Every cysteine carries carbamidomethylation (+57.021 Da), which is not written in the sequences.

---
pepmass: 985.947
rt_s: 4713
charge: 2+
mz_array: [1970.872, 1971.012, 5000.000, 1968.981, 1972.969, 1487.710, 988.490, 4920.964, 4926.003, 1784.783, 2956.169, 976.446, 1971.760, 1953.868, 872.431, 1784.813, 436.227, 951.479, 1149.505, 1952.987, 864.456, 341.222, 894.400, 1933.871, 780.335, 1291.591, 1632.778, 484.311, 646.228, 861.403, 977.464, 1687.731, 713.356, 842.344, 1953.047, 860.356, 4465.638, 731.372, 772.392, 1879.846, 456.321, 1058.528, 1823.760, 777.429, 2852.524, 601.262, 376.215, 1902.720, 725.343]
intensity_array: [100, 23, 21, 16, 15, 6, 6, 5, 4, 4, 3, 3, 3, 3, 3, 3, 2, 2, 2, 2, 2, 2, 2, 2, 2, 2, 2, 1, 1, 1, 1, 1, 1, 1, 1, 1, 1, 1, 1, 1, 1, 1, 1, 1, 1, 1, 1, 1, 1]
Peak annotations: 436.227 (y3) | 777.429 (y6) | 864.456 (y7) | 951.479 (y8) | 1687.731 (y14) | 1784.783 (y15) | 646.228 (b5) | 860.356 (b7) | 842.344 (b7-18) | 1970.872 (precursor)
Proposed peptide: WPSCDTLCSSLIDFNR (confidence 90%)
Mods: only the fixed ones
Theoretical neutral mass: 1969.8662 Da
Matched intensity: 44%
Bonds covered: 8 of 15
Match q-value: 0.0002
Neutral mass: 1969.879 Da

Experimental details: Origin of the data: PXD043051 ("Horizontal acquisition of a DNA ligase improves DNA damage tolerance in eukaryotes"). The sample was obtained from Adineta vaga. Conditions of this sample: material: whole animal soluble protein extract. enzyme=trypsin. The measurements were made on timsTOF Pro.